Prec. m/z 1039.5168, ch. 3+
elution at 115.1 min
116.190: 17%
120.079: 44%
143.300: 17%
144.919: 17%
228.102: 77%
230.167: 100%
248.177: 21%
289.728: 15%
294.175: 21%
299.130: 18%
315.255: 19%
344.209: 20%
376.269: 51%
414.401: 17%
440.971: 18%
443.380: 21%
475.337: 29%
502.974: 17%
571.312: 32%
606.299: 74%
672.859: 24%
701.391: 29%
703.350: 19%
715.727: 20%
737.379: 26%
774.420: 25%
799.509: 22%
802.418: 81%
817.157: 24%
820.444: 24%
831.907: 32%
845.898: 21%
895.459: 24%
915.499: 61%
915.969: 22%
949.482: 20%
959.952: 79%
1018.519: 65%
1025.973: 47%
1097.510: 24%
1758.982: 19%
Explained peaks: {"y1": 376.269, "y2": 475.337, "y5": 820.444, "y6": 949.482, "b1": 344.209, "b3": 606.299, "b4": 703.350, "b5": 802.418, "b6": 915.499, "a5": 774.420, "Imm-F": 120.079, "whole tag": 230.167}
Ranked matches:
1. [+229.1629]-NFDPVLPPLPDNIDEDFEEESVK[+229.1629] (90%)
Molecular formula: C135[13C]8H216N28[15N]2O47
Matched intensity: 41%
Species: Mus musculus
Residues the ladder does not order: F2-D3, P7-F17, E19-S21

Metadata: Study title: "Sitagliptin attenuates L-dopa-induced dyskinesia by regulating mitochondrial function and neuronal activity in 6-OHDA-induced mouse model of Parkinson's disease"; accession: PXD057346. Taxon: Mus musculus. Striatal proteins digested on S-Trap with trypsin/LysC, TMT 11-plex labelled, pooled, high-pH reversed-phase fractionated into 24 fractions; nanoLC on C18 with Orbitrap Exploris 240 plus FAIMS Pro (CV -45/-60), HCD MS/MS. Recorded for this sample: run type: fraction series; material: striatum; mixed conditions: vehicle + L-dopa and sitagliptin + L-dopa; fraction: fraction 07. The digestion used trypsin. Measured on Orbitrap Exploris 240 (HCD).